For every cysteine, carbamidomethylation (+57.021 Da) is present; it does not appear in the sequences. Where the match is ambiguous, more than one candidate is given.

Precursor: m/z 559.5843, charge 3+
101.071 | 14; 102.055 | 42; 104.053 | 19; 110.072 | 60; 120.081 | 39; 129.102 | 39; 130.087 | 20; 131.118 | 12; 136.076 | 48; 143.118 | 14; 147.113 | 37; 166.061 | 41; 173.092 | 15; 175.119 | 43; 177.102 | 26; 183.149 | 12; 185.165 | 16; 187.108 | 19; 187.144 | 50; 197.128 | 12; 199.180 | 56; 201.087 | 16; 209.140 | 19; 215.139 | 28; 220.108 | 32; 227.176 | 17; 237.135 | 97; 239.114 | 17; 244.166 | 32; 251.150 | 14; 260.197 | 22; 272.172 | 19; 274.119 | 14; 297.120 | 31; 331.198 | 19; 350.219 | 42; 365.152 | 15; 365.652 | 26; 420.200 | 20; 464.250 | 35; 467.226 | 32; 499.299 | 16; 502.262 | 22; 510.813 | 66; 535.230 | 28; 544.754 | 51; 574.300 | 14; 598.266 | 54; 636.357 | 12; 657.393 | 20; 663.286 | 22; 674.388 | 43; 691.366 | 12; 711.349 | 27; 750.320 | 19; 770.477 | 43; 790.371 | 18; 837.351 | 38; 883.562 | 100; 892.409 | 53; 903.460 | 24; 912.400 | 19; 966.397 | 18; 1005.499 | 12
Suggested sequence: HTLDMLESSQDNMR
P(correct): 0.99
Formula: C66H109N21O26S2
Precursor mass error: +1.0 ppm
Matched intensity: 24%
Source protein: Inactive phospholipase C-like protein 2 (PLCL2, Q9UPR0)
Protein's organism: Homo sapiens
Measured neutral mass: 1675.731 Da
Explained peaks: 175.119 y1; 420.200 y3; 535.230 y4; 663.286 y5; 750.320 y6; 837.351 y7; 966.397 y8; 239.114 b2; 467.226 b4; 598.266 b5; 711.349 b6; 101.071 immonium Q; 102.055 immonium E; 104.053 immonium M; 110.072 immonium H
Likely also present: VHLIVQVSPK, charge 2, m/z 560.35; its peaks: 147.113 y1; 237.135 b2; 244.166 y2; 331.198 y3; 350.219 b3; 657.393 y6; 770.477 y7; 883.562 y8

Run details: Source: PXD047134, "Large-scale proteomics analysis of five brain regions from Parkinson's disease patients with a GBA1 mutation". The biological material was derived from Homo sapiens. Recorded for this sample: material: brain tissue; clinical group: idiopathic Parkinson's disease. Proteolysis: trypsin. Fragmentation by HCD; spectra measured on Q Exactive HF.